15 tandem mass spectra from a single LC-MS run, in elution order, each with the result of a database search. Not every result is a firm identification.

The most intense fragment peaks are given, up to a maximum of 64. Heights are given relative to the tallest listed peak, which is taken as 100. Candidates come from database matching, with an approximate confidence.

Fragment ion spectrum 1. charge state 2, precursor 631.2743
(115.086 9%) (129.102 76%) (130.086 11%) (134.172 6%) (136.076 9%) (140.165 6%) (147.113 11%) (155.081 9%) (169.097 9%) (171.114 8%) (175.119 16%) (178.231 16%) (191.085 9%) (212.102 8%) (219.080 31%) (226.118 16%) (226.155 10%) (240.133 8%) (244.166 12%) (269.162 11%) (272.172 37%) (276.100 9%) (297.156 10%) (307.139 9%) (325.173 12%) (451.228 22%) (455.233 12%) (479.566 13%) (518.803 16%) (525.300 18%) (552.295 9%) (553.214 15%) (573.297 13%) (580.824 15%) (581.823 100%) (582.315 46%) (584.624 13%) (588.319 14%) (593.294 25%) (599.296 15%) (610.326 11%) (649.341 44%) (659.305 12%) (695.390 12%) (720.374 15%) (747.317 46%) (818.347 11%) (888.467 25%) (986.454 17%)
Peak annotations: 175.119 -> y1, 272.172 -> y2, 553.214 -> y5, 747.317 -> y7, 818.347 -> y8, 986.454 -> y10, 219.080 -> b2, 276.100 -> b3, 455.233 -> y5-H3PO4, 552.295 -> y6-H3PO4, 649.341 -> y7-H3PO4, 325.173 -> y7-H3PO4^2, 720.374 -> y8-H3PO4, 888.467 -> y10-H3PO4, 155.081 -> b2-CH4SO, 212.102 -> b3-CH4SO, 451.228 -> b6-CH4SO, 191.085 -> a2, 226.118 -> AGP internal, 240.133 -> PAA internal, 297.156 -> AGPA internal
Peptide call: M[+15.9949]AGPAAPPGGS[+79.9663]PR
Conf.: 0.99
Not ruled out: none in contention
Bond coverage: 7 of 12; Neutral mass: 1260.534 Da

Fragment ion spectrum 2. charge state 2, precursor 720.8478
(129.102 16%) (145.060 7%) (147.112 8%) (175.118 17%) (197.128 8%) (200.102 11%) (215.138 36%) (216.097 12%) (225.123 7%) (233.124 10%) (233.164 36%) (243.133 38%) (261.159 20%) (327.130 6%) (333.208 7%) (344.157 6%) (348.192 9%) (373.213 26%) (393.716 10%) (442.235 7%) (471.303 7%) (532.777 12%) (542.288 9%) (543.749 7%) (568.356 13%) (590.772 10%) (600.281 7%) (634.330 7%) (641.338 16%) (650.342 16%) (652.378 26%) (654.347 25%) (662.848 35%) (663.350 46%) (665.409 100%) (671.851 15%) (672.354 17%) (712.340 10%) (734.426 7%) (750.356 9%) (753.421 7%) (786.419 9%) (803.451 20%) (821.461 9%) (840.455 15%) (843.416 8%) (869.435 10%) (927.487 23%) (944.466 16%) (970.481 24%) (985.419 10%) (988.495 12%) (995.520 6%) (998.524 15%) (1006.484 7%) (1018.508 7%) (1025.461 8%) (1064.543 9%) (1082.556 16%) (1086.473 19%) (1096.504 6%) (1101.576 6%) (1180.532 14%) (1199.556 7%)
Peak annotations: 175.118 -> y1, 471.303 -> y4, 568.356 -> y5, 665.409 -> y6, 333.208 -> y6^2, 1180.532 -> y11, 590.772 -> y11^2, 261.159 -> b2, 348.192 -> b3, 734.426 -> y7-H3PO4, 821.461 -> y8-H3PO4, 995.520 -> y10-H3PO4, 1082.556 -> y11-H3PO4, 233.164 -> a2, 712.340 -> precursor-NH3^2
Peptide call: LFSSSSS[+79.9663]PPPAKR
Conf.: 0.95
Not ruled out: none in contention
Bond coverage: 6 of 12; Neutral mass: 1439.681 Da

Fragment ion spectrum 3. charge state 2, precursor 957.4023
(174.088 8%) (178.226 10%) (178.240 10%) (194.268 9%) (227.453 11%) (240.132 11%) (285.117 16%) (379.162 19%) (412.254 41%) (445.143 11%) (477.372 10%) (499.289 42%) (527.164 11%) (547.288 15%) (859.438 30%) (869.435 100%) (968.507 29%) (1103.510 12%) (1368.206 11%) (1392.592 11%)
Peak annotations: 412.254 -> y4, 499.289 -> y5, 869.435 -> y9, 968.507 -> y10, 285.117 -> b3-H3PO4
Peptide call: SS[+79.9663]QPS[+79.9663]PTTVPASDSPPAK
Conf.: 0.55
Not ruled out: S[+79.9663]SQPS[+79.9663]PTTVPASDSPPAK (0.15); SSQPS[+79.9663]PT[+79.9663]TVPASDSPPAK (0.05); SSQPS[+79.9663]PTT[+79.9663]VPASDSPPAK (0.05); something unlisted (0.20)
Neutral mass: 1912.790 Da

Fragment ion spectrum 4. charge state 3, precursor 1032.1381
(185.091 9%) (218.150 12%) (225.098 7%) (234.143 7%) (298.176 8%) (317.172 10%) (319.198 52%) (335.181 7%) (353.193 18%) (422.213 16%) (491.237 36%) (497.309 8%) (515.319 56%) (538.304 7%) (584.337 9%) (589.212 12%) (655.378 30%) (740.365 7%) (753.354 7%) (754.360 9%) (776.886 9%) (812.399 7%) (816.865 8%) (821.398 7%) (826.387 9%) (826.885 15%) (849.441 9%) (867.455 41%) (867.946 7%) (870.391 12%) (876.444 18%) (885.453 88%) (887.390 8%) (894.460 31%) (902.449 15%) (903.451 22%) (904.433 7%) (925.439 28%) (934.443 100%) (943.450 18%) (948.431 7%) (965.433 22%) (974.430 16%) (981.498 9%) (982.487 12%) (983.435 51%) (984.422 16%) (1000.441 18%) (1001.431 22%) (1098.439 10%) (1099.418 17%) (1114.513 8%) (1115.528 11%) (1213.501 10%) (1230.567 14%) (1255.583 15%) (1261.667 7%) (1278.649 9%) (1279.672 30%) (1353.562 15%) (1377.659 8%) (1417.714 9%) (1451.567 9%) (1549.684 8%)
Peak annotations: 234.143 -> y2, 740.365 -> y8, 870.391 -> b18^2, 934.443 -> b19^2, 538.304 -> b6-H3PO4, 821.398 -> b18-H3PO4^2, 885.453 -> b19-H3PO4^2, 925.439 -> b19-H2O^2
Peptide call: S[+79.9663]PVGKSPPATGSAYGSSQKEESAASGGAAYSK
Conf.: 0.40
Not ruled out: SPVGKS[+79.9663]PPATGSAYGSSQKEESAASGGAAYSK (0.15); something unlisted (0.45)
Neutral mass: 3093.392 Da

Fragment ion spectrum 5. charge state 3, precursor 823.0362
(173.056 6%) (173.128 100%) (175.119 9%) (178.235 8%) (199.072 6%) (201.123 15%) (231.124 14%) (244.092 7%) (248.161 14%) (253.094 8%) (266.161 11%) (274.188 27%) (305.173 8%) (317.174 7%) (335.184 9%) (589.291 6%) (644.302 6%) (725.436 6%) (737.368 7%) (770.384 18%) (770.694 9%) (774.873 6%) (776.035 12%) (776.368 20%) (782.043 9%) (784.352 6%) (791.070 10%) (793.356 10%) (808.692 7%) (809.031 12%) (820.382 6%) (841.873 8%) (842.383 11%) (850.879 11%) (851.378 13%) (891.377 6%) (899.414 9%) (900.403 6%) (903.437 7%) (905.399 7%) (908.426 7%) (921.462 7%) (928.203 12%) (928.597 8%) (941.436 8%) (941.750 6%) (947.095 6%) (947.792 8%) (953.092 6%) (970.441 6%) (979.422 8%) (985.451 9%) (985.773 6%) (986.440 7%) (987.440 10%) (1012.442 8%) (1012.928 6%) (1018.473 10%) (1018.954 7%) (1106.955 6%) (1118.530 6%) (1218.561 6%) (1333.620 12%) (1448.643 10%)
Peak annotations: 248.161 -> y2, 737.368 -> y7, 985.451 -> y9, 266.161 -> b2, 335.184 -> b3-H3PO4
Peptide call: KHS[+79.9663]PGEITGPGGHFM[+15.9949]TSDSSLTK
Conf.: 0.85
Not ruled out: something unlisted (0.15)
Bond coverage: 4 of 22; Neutral mass: 2466.087 Da

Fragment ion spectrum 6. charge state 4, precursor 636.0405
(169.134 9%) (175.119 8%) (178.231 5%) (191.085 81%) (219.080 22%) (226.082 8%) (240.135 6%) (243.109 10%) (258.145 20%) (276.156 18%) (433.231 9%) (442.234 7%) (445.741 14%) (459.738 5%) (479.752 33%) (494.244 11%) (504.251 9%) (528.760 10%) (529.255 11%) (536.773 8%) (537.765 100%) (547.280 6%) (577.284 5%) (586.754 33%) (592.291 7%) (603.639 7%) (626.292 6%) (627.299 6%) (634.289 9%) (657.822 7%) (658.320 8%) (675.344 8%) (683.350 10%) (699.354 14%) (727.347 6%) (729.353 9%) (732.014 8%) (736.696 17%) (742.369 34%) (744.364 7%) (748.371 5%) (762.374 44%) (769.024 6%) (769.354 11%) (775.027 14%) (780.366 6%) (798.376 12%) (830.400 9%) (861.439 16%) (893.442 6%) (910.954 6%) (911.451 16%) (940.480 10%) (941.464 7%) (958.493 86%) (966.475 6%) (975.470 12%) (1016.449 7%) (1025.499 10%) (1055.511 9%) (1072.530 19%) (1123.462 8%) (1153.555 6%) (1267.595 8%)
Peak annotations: 276.156 -> y2, 547.280 -> y4, 675.344 -> y5, 762.374 -> y6, 861.439 -> y7, 958.493 -> y8, 479.752 -> y8^2, 1072.530 -> y9, 536.773 -> y9^2, 657.822 -> y11^2, 732.014 -> y18^3, 775.027 -> y19^3, 219.080 -> b2, 258.145 -> y2-H2O, 658.320 -> y5-NH3, 744.364 -> y6-H2O, 940.480 -> y8-H2O, 941.464 -> y8-NH3, 1055.511 -> y9-NH3, 592.291 -> y10-NH3^2, 1016.449 -> b9-H3PO4, 191.085 -> a2, 243.109 -> NQ internal, 683.350 -> PVSQRD internal
Peptide call: SMESLRQDS[+79.9663]LNQNPVSQRDEK
Conf.: 0.50
Not ruled out: SMES[+79.9663]LRQDSLNQNPVSQRDEK (0.45)
Neutral mass: 2540.133 Da

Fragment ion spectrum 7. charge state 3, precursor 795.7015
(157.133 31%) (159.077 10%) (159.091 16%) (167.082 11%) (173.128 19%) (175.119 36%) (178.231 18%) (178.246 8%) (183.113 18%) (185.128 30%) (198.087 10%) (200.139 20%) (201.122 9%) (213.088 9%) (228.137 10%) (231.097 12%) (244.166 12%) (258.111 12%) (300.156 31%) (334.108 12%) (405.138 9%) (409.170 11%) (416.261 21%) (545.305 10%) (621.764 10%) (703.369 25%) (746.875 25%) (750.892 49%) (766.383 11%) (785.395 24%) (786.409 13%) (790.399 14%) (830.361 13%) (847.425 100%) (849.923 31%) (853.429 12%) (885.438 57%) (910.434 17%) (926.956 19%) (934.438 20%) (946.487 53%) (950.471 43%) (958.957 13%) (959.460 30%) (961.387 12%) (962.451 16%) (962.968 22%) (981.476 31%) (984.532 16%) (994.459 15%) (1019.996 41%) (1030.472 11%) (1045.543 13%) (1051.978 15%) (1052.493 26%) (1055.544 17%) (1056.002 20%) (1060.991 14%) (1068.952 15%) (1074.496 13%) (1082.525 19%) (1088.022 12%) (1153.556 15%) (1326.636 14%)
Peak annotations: 175.119 -> y1, 416.261 -> y3, 545.305 -> y4, 703.369 -> y6, 790.399 -> y7, 847.425 -> y8, 946.487 -> y9, 1045.543 -> y10, 750.892 -> y14^2, 934.438 -> y17^2, 185.128 -> b2, 300.156 -> b3, 785.395 -> y15-H3PO4^2, 849.923 -> y16-H3PO4^2, 885.438 -> y17-H3PO4^2, 958.957 -> y18-H3PO4^2, 994.459 -> y19-H3PO4^2, 1051.978 -> y20-H3PO4^2, 621.764 -> b12-H3PO4^2, 157.133 -> a2, 159.077 -> GT internal, 213.088 -> TE-H2O internal, 231.097 -> TE internal, 334.108 -> DAM[+15.9949] internal
Peptide call: LADAM[+15.9949]AES[+79.9663]PSRDVVGSGTELQR
Conf.: 0.90
Not ruled out: none in contention
Bond coverage: 12 of 21; Neutral mass: 2384.083 Da

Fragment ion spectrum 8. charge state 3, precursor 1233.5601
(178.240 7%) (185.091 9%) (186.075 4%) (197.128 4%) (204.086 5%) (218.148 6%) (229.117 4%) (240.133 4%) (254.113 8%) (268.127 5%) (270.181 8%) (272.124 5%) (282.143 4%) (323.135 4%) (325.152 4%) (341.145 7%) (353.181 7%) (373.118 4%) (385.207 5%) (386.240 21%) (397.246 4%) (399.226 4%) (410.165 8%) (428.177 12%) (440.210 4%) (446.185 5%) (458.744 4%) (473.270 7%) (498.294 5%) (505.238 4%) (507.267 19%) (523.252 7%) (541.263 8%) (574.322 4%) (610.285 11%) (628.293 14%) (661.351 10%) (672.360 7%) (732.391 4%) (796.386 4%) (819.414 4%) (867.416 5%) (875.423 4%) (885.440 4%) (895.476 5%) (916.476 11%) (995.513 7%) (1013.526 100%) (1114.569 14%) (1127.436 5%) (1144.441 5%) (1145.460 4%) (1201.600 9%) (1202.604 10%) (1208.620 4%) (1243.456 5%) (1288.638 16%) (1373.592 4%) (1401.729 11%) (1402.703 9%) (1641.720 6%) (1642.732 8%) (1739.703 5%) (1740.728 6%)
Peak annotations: 218.148 -> y2, 386.240 -> y4, 473.270 -> y5, 574.322 -> y6, 661.351 -> y7, 732.391 -> y8, 819.414 -> y9, 916.476 -> y10, 458.744 -> y10^2, 1013.526 -> y11, 507.267 -> y11^2, 1114.569 -> y12, 1201.600 -> y13, 1288.638 -> y14, 1401.729 -> y15, 270.181 -> b3, 498.294 -> b5, 1739.703 -> b18, 995.513 -> y11-H2O, 1641.720 -> b18-H3PO4, 185.091 -> PS internal, 229.117 -> VE internal, 240.133 -> AAP internal, 254.113 -> PSS-H2O internal, 272.124 -> PSS internal, 282.143 -> PPS internal, 353.181 -> PPSA internal, 399.226 -> GIVE internal, 446.185 -> PSSSS internal, 541.263 -> PPSAST internal, 1202.604 -> y13 M+1, 1642.732 -> b18-H3PO4 M+1
Peptide call: VGIVEPSSATS[+79.9663]GDSDDAAPSSSSILSSTPPSASTSPAAK
Conf.: 0.20
Not ruled out: VGIVEPSS[+79.9663]ATSGDSDDAAPSSSSILSSTPPSASTSPAAK (0.15); VGIVEPSSATSGDS[+79.9663]DDAAPSSSSILSSTPPSASTSPAAK (0.15); VGIVEPS[+79.9663]SATSGDSDDAAPSSSSILSSTPPSASTSPAAK (0.15); something unlisted (0.35)
Neutral mass: 3697.658 Da

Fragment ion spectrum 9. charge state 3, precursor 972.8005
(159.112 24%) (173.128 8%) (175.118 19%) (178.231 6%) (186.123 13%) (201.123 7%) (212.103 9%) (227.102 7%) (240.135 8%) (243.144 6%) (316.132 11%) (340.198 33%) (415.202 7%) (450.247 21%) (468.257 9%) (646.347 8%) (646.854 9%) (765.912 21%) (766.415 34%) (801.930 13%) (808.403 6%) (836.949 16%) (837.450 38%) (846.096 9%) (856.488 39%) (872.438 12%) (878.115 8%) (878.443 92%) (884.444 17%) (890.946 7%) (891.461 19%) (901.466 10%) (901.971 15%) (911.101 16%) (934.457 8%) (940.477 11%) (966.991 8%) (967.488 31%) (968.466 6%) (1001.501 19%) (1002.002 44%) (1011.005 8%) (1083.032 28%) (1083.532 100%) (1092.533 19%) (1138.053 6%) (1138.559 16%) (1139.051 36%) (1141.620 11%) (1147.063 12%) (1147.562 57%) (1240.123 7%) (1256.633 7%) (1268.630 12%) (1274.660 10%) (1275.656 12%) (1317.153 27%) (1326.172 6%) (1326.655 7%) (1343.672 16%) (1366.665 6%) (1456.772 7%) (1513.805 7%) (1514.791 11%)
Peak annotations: 175.118 -> y1, 891.461 -> y8, 646.347 -> y11^2, 765.912 -> y14^2, 836.949 -> y16^2, 901.466 -> y17^2, 966.991 -> y18^2, 1274.660 -> y11-NH3, 1513.805 -> y14-NH3, 1001.501 -> y19-H3PO4^2, 1083.032 -> y20-H3PO4^2, 1147.063 -> y21-H3PO4^2, 159.112 -> a2, 646.854 -> y11^2 M+1, 766.415 -> y14^2 M+1, 901.971 -> y17^2 M+1, 1002.002 -> y19-H3PO4^2 M+1, 1275.656 -> y11-NH3 M+1
Peptide call: SVPGGKQYS[+79.9663]MEAAPAAPFRPSQGFLSR
Conf.: 0.90
Not ruled out: none in contention
Bond coverage: 7 of 26; Neutral mass: 2915.380 Da

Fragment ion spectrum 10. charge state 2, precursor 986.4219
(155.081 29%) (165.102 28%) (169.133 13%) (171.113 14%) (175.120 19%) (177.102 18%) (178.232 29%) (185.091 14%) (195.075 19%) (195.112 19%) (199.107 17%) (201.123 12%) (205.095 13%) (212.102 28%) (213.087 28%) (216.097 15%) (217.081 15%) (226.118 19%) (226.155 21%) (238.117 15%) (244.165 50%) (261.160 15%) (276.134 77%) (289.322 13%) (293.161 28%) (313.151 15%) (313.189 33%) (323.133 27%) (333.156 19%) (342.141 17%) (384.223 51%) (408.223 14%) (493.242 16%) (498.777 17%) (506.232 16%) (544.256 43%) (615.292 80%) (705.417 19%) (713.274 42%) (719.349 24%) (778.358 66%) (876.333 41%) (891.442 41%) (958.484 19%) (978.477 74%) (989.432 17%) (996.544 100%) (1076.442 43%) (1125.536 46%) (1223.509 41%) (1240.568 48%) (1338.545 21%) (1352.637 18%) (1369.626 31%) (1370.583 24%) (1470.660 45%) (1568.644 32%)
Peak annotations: 244.165 -> y2, 713.274 -> y6, 876.333 -> y7, 989.432 -> y8, 1076.442 -> y9, 1223.509 -> y10, 1338.545 -> y11, 1568.644 -> y13, 276.134 -> b3, 226.155 -> y2-H2O, 313.189 -> y3-H3PO4, 384.223 -> y4-H3PO4, 544.256 -> y5-H3PO4, 615.292 -> y6-H3PO4, 778.358 -> y7-H3PO4, 891.442 -> y8-H3PO4, 978.477 -> y9-H3PO4, 1125.536 -> y10-H3PO4, 1240.568 -> y11-H3PO4, 1369.626 -> y12-H3PO4, 1470.660 -> y13-H3PO4, 177.102 -> GF-CO internal, 201.123 -> SL internal, 205.095 -> GF internal, 333.156 -> GFQ internal
Peptide call: AGFQTEDFSLYAC[+57.0215]AS[+79.9663]PK
Conf.: 0.90
Not ruled out: none in contention
Bond coverage: 9 of 16; Neutral mass: 1970.829 Da

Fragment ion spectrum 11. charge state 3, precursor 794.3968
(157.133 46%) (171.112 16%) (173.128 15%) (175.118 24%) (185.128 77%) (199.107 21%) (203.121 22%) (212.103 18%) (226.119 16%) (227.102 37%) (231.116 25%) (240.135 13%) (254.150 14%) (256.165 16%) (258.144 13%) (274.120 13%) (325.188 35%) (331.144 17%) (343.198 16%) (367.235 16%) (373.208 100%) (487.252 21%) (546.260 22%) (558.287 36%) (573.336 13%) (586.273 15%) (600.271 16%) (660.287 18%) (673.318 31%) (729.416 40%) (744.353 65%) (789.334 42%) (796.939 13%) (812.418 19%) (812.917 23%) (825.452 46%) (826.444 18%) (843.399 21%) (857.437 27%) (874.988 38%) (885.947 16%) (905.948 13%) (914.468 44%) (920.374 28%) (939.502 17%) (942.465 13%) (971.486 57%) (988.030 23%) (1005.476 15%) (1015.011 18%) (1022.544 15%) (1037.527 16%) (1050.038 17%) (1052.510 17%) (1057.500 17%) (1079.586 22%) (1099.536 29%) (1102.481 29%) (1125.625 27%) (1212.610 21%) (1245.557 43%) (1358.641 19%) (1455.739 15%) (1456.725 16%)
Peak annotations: 373.208 -> y3, 487.252 -> y4, 558.287 -> y5, 673.318 -> y6, 744.353 -> y7, 857.437 -> y8, 971.486 -> y9, 1099.536 -> y10, 1212.610 -> y11, 1455.739 -> y13, 185.128 -> b2, 256.165 -> b3, 343.198 -> b4, 258.144 -> y2-H2O, 812.418 -> y15-H3PO4^2, 885.947 -> y16-H3PO4^2, 914.468 -> y17-H3PO4^2, 1050.038 -> y20-H3PO4^2, 325.188 -> b4-H2O, 157.133 -> a2, 171.112 -> LG internal, 199.107 -> PE-CO internal, 212.103 -> NP internal, 227.102 -> PE internal, 812.917 -> y15-H3PO4^2 M+1
Peptide call: LAASLGFS[+79.9663]VDKLQNIADANPEK
Conf.: 0.99
Not ruled out: none in contention
Bond coverage: 13 of 21; Neutral mass: 2380.169 Da

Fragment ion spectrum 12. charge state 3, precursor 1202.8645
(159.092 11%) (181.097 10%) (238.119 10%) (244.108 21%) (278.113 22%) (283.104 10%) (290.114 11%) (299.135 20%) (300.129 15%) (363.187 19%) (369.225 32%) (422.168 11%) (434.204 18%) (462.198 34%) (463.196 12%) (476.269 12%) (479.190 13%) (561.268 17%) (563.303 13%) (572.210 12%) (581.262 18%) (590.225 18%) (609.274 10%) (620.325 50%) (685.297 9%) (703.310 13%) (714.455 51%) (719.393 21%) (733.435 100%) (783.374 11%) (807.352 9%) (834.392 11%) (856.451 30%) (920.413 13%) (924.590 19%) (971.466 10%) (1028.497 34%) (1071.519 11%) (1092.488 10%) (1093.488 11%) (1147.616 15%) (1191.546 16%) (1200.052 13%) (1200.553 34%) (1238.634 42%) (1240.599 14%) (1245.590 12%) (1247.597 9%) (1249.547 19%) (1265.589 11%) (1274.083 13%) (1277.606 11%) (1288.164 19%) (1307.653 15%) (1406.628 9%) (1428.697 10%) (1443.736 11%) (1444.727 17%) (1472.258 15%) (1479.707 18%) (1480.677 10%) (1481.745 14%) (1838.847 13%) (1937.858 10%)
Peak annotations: 363.187 -> y3, 476.269 -> y4, 563.303 -> y5, 620.325 -> y6, 719.393 -> y7, 856.451 -> y8, 971.466 -> y9, 1028.497 -> y10, 1238.634 -> y12, 422.168 -> b4, 479.190 -> b5, 1307.653 -> y13-H3PO4, 1479.707 -> y15-H3PO4, 1838.847 -> y18-H3PO4, 1200.052 -> y23-H3PO4^2, 290.114 -> b3-H2O, 590.225 -> b6-NH3, 1092.488 -> b10-H2O, 299.135 -> PSN internal, 300.129 -> NGQ internal, 462.198 -> PSNY internal, 463.196 -> YNGQ internal, 561.268 -> PSNYV internal, 159.092 -> W immonium, 1093.488 -> b10-H2O M+1, 1200.553 -> y23-H3PO4^2 M+1
Peptide call: GSYNGQIGWFPSNYVTEEGDS[+79.9663]PLGDHVGSLSEK
Conf.: 0.90
Not ruled out: none in contention
Bond coverage: 11 of 32; Neutral mass: 3605.572 Da

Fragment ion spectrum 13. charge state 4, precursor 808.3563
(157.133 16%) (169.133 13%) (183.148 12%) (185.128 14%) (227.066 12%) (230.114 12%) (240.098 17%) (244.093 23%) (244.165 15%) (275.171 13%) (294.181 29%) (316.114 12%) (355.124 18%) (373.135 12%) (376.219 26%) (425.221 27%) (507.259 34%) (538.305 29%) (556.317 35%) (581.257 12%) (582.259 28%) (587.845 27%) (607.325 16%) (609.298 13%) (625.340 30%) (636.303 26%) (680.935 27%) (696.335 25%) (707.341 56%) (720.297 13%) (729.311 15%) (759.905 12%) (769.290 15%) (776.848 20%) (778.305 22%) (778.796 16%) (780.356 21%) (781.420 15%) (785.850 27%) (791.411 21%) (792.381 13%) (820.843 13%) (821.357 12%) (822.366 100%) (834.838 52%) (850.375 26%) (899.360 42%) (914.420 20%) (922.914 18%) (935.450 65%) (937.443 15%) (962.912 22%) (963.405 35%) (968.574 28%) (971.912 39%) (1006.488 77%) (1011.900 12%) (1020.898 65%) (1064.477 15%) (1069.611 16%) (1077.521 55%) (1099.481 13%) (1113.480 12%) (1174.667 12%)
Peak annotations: 275.171 -> y2, 376.219 -> y3, 507.259 -> y4, 636.303 -> y5, 707.341 -> y6, 822.366 -> y7, 935.450 -> y8, 1006.488 -> y9, 1077.521 -> y10, 834.838 -> b15^2, 899.360 -> b16^2, 1020.898 -> b18^2, 680.935 -> b18^3, 720.297 -> b6-NH3, 729.311 -> b14-H3PO4^2, 769.290 -> b14-H2O^2, 785.850 -> b15-H3PO4^2, 850.375 -> b16-H3PO4^2, 971.912 -> b18-H3PO4^2, 1011.900 -> b18-H2O^2, 157.133 -> AI-CO internal, 185.128 -> AI internal, 230.114 -> TQ internal, 244.093 -> QD internal, 316.114 -> DAE internal, 355.124 -> EQD-H2O internal, 373.135 -> EQD internal
Peptide call: KKSEPS[+79.9663]S[+79.9663]PDHGSSAIEQDLAALDAEMTQK
Conf.: 0.30
Not ruled out: KKS[+79.9663]EPSS[+79.9663]PDHGSSAIEQDLAALDAEMTQK (0.20); KKSEPSS[+79.9663]PDHGS[+79.9663]SAIEQDLAALDAEMTQK (0.15); KKSEPSS[+79.9663]PDHGSS[+79.9663]AIEQDLAALDAEMTQK (0.05); something unlisted (0.30)
Neutral mass: 3229.396 Da

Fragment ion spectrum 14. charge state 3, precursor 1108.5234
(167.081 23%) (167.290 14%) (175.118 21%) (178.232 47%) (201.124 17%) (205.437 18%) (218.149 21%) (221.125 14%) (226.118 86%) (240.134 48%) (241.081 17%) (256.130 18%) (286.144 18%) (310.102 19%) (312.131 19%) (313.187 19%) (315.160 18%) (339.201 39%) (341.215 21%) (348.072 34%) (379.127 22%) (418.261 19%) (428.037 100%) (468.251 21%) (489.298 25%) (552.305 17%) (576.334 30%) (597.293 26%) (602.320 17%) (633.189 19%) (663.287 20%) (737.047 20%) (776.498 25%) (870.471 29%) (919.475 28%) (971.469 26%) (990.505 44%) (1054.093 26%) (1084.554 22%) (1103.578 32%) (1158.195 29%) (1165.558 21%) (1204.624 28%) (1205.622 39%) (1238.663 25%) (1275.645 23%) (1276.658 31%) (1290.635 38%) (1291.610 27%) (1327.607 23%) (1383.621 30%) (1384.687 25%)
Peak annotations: 218.149 -> y2, 418.261 -> y4, 489.298 -> y5, 576.334 -> y6, 919.475 -> y9, 990.505 -> y10, 1103.578 -> y11, 552.305 -> y11^2, 1204.624 -> y12, 201.124 -> y2-NH3, 1205.622 -> y12 M+1
Peptide call: HLSNVS[+79.9663]STGSIDMVDSPQLATLADEVSASLAK
Conf.: 0.25
Not ruled out: HLS[+79.9663]NVSSTGSIDMVDSPQLATLADEVSASLAK (0.20); HLSNVSS[+79.9663]TGSIDMVDSPQLATLADEVSASLAK (0.15); HLSNVSSTGSIDMVDS[+79.9663]PQLATLADEVSASLAK (0.10); something unlisted (0.30)
Neutral mass: 3322.548 Da

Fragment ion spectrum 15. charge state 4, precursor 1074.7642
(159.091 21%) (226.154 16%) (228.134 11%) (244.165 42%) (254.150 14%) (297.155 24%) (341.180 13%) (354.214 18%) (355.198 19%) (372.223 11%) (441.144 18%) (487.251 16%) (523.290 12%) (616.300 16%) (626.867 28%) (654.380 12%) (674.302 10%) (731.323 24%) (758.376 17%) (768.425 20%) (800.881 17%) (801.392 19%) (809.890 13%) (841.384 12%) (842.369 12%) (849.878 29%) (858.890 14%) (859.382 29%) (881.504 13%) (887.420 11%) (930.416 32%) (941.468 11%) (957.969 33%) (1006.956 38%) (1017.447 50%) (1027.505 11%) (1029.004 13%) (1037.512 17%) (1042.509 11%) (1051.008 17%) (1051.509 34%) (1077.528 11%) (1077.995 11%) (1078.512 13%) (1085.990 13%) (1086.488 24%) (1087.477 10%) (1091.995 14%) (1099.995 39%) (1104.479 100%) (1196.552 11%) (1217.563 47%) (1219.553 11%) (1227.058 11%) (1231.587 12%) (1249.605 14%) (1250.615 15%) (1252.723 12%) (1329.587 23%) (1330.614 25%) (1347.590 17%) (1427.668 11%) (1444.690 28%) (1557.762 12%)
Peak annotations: 244.165 -> y2, 372.223 -> y3, 487.251 -> y4, 731.323 -> y6, 859.382 -> y7, 930.416 -> y8, 1017.447 -> y9, 1104.479 -> y10, 1217.563 -> y11, 1444.690 -> y13, 1557.762 -> y14, 1347.590 -> b11, 674.302 -> b11^2, 858.890 -> b15^2, 1006.956 -> b18^2, 1099.995 -> b19^2, 226.154 -> y2-H2O, 355.198 -> y3-NH3, 1427.668 -> y13-NH3, 354.214 -> b3-NH3, 1077.528 -> b9-H3PO4, 1249.605 -> b11-H3PO4, 1329.587 -> b11-H2O, 809.890 -> b15-H3PO4^2, 849.878 -> b15-H2O^2, 957.969 -> b18-H3PO4^2, 1051.008 -> b19-H3PO4^2, 228.134 -> IN internal, 254.150 -> PGV internal, 297.155 -> PAQ internal, 341.180 -> PGVS internal, 159.091 -> W immonium, 1051.509 -> b19-H3PO4^2 M+1, 1250.615 -> b11-H3PO4 M+1
Peptide call: LRTES[+79.9663]IEEHATPNSAPAQWPGVSSLINLLSSAQDEDQPK
Conf.: 0.60
Not ruled out: LRT[+79.9663]ESIEEHATPNSAPAQWPGVSSLINLLSSAQDEDQPK (0.20); LRTESIEEHAT[+79.9663]PNSAPAQWPGVSSLINLLSSAQDEDQPK (0.05)
Neutral mass: 4295.028 Da

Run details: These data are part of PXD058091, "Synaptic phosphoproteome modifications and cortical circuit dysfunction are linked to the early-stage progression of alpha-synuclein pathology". Sampled organism(s): Mus musculus. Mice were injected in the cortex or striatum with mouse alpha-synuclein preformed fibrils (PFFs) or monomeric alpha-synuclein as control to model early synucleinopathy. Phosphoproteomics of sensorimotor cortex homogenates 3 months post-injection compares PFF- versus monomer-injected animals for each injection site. The sample: strain: C57; material: sensorimotor cortex homogenate; treatment: alpha-synuclein preformed fibrils; time: 3 months post-injection; extract: phosphopeptide enrichment (PolyMAC). The peptides result from digestion with trypsin. Instrument and fragmentation method: Orbitrap Fusion Lumos, HCD.